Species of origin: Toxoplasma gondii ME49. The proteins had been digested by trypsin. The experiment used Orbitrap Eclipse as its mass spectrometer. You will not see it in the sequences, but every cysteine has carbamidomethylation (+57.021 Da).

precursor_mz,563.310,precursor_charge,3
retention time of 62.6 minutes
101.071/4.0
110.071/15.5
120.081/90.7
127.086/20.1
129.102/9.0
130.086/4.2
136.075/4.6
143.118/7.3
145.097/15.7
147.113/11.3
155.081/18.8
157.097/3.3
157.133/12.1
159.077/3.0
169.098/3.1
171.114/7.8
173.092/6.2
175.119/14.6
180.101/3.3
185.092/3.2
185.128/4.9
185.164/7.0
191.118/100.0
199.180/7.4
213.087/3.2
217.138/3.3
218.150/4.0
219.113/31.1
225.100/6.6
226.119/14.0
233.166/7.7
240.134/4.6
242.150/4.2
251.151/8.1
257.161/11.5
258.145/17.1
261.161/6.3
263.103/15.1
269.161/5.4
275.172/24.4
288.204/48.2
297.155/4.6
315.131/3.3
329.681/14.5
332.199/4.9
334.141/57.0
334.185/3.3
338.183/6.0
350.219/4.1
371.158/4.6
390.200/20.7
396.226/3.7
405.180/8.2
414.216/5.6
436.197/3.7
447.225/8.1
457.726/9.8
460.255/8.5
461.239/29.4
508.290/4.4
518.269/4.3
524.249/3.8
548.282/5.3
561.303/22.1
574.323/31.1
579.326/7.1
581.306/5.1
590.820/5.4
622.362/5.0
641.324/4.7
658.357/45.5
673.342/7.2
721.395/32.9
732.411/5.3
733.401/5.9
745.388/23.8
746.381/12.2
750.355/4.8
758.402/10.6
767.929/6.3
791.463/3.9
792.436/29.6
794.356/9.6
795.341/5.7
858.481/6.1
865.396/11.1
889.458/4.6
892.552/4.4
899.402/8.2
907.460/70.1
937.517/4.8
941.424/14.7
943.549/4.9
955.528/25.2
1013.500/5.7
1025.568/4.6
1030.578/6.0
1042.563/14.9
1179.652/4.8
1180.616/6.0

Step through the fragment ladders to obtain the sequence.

With a charge of 3+, the precursor at m/z 563.310 amounts to 1686.908 Da as a neutral molecule.

The y-ion series, read from the C-terminus, with a start of 19.018 (water plus a proton):
y1 175.119: +156.101 = R
y2 288.204: +113.085 = L/I
y4 460.255: +172.051 = a gap that may be D + G (this step gives no order)
y5 561.303: +101.048 = T
y6 658.357: +97.054 = P
y7 745.388: +87.031 = S
y8 858.481: +113.093 = L/I
y9 955.528: +97.047 = P
y10 1042.563: +87.035 = S
From the final y ion to the full peptide (MH+): 645.35 = a gap, left open

The b ladder begins at 1.007 (a proton) and is read from the N-terminus:
b2 155.081: +154.074 = a gap that may be G + P (this step gives no order)
b3 226.119: +71.038 = A
b4 297.155: +71.036 = A
b5 396.226: +99.071 = V
b ion 733.401: +337.175 = a gap, left open
b ion 943.549: +210.148 = a gap that may be L/I + P (this step gives no order)
b ion 1030.578: +87.029 = S

b 396.226 plus y 1042.563 differs from the neutral mass plus two protons by 250.13 = a gap that may be H + L/I (this step gives no order)

These steps get as far as <gap 154.074>AAV<gap 250.13>SPLSPT<gap 172.051>LR, leaving the gaps open. I and L are not distinguished.

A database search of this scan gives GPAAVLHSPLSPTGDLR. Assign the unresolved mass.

154.074 Da is GP, whose residues add up to 154.074.
250.13 Da is LH, whose residues add up to 250.143.
172.051 Da is GD, whose residues add up to 172.048.
Its calculated mass is 1686.905 Da, and the precursor gives 1686.908.

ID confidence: 0.99
Annotation: 175.119 is y1, 288.204 is y2, 460.255 is y4, 561.303 is y5, 658.357 is y6, 329.681 is y6(2+), 745.388 is y7, 858.481 is y8, 955.528 is y9, 1042.563 is y10, 155.081 is b2, 226.119 is b3, 297.155 is b4, 396.226 is b5, 733.401 is b8, 943.549 is b10, 1030.578 is b11, 641.324 is y6-NH3, 937.517 is y9-H2O, 581.306 is y11-H2O(2+), 127.086 is a2, 269.161 is a4, 240.134 is int PAA, 242.150 is int AAV, 338.183 is int LHS, 350.219 is int VLH, 371.158 is int PTGD, 110.071 is imm. H
Apparently also in the isolation window: AFDAFLADQK, 2+, precursor 563.28. Ions: 147.113 is y1, 219.113 is b2, 275.172 is y2, 334.141 is b3, 390.200 is y3, 405.180 is b4, 461.239 is y4, 574.323 is y5, 721.395 is y6, 792.436 is y7, 907.460 is y8